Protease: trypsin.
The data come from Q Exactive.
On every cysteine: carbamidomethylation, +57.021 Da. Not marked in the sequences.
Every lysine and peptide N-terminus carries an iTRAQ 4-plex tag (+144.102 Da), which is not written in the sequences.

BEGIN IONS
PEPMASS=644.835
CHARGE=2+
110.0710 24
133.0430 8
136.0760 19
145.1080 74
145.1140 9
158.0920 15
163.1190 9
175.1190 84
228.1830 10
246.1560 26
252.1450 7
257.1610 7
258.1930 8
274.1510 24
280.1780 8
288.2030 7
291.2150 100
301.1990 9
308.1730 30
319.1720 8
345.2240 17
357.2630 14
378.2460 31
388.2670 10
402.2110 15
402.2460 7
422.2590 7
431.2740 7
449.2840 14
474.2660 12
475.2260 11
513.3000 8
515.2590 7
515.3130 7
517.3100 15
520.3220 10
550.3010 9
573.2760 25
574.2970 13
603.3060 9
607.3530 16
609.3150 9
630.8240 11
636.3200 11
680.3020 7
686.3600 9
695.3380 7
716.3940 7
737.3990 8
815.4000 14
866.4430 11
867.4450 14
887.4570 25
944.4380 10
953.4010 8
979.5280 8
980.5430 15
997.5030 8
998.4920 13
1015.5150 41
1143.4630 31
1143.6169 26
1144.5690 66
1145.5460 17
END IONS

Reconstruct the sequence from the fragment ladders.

For precursor m/z 644.835 and charge 2+: neutral mass 1287.655 Da.

y fragments, read from the C-terminus, starting with one water and one proton (19.018):
y1 175.1190: +156.1012 = R
y3 345.2240: +170.1050 = a gap (could be A + V, or G + L/I, in either order)
y4 474.2660: +129.0420 = E
y5 603.3060: +129.0400 = E
y6 716.3940: +113.0880 = L/I
y8 887.4570: +171.0630 = a gap (could be G + N, in either order)
y9 1015.5150: +128.0580 = Q
MH+ exceeds the last y ion by 273.15, corresponding to E with the terminal +144.10

b ions read from the N-terminal end; the starting point is a proton (1.007):
b1 274.1510: +273.1437 = E with the terminal +144.10
b2 402.2110: +128.0600 = Q
b4 573.2760: +171.0650 = a gap (could be G + N, in either order)
b5 686.3600: +113.0840 = L/I
b6 815.4000: +129.0400 = E
b7 944.4380: +129.0380 = E
Delta (MH+ - H2O - last b): 326.21 = an open gap

These steps get as far as EQ[171.0650]LEE[170.1050]R, leaving the gaps open. Mass does not tell L from I, so L stands for either.

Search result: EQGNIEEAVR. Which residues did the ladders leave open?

171.0650 = GN (calculated 171.064)
170.1050 = AV (calculated 170.106)
Total: 1287.654 Da calculated, 1287.655 Da from the precursor.

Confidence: very strong, 99%
Explained peaks:
| m/z | ion |
|---|---|
| 145.11 | whole tag |
| 158.09 | y1-NH3 |
| 175.12 | y1 |
| 246.16 | a1 |
| 257.16 | y2-NH3 |
| 274.15 | b1 |
| 345.22 | y3 |
| 402.21 | b2 |
| 474.27 | y4 |
| 573.28 | b4 |
| 603.31 | y5 |
| 636.32 | prec-NH3++ |
| 686.36 | b5 |
| 716.39 | y6 |
| 815.40 | b6 |
| 887.46 | y8 |
| 944.44 | b7 |
| 997.50 | y9-H2O |
| 998.49 | y9-NH3 |
| 1015.52 | y9 |